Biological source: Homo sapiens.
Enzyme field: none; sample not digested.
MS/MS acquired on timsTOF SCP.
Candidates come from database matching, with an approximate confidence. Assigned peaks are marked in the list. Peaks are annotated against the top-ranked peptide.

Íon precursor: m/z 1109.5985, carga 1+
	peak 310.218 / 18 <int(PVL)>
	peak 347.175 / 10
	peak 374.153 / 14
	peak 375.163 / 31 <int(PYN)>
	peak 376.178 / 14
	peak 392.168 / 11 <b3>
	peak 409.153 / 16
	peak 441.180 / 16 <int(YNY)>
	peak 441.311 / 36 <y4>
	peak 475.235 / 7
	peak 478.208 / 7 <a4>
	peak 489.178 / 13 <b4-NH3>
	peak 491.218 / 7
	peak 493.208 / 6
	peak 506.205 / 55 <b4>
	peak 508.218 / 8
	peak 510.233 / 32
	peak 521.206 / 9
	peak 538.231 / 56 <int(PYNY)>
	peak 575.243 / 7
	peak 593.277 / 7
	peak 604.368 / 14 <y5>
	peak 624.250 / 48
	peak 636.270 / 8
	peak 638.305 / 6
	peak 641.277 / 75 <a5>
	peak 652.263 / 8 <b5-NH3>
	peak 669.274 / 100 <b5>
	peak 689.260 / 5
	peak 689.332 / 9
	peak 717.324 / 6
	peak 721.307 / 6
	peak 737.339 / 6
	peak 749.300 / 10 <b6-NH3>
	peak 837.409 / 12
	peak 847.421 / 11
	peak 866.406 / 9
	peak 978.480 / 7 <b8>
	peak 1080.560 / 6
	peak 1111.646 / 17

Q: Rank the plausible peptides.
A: MPYNYPVLL
Confidence: highly likely, 90%

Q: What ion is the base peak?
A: The peak at m/z 669.274 is the ion b5, which here means the first 5 residues (MPYNY), charge 1+.

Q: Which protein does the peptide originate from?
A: Integrator complex subunit 6-like (INTS6L, Q5JSJ4), residues 386 to 394 (not unique: other genes encoding it, 1).